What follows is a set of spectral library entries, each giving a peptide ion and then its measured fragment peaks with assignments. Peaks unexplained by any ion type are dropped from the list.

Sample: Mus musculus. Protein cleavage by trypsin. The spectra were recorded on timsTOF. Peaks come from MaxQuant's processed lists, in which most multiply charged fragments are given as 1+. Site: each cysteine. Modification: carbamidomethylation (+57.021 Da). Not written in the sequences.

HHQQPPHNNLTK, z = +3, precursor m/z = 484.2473
101.072	91	immonium Q
101.108	22	immonium K
110.072	844	immonium H
129.103	999	y1-H2O
130.087	271	y1-NH3
147.113	284	y1
248.161	63	y2
266.126	74	b4++
275.125	117	b2
385.176	20	b3-H2O
460.759	24	y8++
531.245	92	b4
602.285	16	b10++
823.433	15	y7
920.491	67	y8
1090.489	155	b9
1159.572	28	y10-NH3
Estimated confidence: 99%